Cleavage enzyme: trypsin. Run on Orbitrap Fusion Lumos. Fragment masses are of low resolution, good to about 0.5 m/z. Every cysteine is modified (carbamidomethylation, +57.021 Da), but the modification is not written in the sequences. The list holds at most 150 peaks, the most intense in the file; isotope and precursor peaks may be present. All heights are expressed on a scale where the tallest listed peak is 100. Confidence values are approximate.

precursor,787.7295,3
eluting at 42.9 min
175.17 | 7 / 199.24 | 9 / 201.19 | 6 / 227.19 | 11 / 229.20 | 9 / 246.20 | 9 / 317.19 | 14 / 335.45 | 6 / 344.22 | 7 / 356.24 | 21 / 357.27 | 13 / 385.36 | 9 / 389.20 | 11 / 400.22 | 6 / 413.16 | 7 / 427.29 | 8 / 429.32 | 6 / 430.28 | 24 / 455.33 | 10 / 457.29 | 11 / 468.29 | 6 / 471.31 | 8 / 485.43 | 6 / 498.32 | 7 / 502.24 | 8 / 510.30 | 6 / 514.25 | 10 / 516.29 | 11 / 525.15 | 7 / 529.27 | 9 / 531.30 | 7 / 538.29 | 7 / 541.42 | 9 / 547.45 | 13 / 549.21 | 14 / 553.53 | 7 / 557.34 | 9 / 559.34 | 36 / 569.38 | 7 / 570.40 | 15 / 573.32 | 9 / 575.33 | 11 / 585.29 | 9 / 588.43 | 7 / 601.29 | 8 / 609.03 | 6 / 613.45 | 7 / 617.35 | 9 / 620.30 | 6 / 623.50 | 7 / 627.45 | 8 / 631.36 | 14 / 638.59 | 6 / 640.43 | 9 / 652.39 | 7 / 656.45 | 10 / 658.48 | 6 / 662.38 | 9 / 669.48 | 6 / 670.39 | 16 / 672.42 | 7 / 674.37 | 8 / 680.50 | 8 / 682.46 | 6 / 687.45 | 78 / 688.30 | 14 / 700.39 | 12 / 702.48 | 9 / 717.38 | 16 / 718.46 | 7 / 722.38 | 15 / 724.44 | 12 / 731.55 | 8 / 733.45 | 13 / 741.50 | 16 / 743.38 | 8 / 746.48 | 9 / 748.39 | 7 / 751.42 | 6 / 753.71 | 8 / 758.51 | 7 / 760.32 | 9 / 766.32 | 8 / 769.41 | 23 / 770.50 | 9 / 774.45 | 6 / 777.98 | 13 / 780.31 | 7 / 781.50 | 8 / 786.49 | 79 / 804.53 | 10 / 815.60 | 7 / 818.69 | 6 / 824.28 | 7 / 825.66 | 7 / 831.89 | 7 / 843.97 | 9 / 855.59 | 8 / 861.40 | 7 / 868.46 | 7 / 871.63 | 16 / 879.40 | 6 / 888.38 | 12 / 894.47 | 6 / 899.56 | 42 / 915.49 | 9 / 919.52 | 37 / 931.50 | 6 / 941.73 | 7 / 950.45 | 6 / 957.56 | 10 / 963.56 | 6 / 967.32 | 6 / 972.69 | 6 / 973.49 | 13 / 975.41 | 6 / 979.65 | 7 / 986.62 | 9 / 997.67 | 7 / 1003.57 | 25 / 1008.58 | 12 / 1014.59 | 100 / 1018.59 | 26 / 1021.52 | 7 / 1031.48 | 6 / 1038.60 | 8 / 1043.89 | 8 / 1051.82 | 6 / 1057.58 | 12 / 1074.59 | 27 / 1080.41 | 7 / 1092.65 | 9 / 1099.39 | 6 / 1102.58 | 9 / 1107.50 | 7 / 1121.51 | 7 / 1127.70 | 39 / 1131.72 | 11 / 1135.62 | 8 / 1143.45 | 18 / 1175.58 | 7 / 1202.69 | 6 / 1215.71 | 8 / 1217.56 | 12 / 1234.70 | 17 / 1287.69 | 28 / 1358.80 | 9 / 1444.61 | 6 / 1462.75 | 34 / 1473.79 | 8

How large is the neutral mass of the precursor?
The neutral mass is 2360.167 Da, from (m/z − 1.00728) × 3.

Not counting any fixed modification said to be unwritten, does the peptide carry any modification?
Nope.

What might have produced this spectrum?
{"ILEVDGNFDACLDIVQELAAR": 0.99}

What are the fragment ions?
y1	175.17
a2	199.24
b2	227.19
y2-NH3	229.20
y2	246.20
y3	317.19
y6²⁺	344.22
b3	356.24
y4	430.28
b4	455.33
y5	559.34
b5	570.40
b6	627.45
y6-H2O	669.48
y6-NH3	670.39
b12²⁺	674.37
y6	687.45
y6 M+1	688.30
b7-NH3	724.44
b7	741.50
y8	899.56
b17-H2O²⁺	957.56
b9 or y18²⁺	1003.57
y9	1014.59
b10	1074.59
y10	1127.70
b11	1234.70
y11	1287.69
y12	1358.80
b13	1462.75
y13	1473.79

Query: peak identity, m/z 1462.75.
m/z 1462.75 is due to b13, that is, the first 13 residues (ILEVDGNFDACLD), charge 1+.

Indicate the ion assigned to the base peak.
The ion y9 gives the peak at m/z 1014.59; it corresponds to the last 9 residues (DIVQELAAR), charge 1+.

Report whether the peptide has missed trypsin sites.
Zero missed sites.

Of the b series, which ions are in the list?
b2, b3, b4, b5, b6, b7, b10, b11, b12 and b13.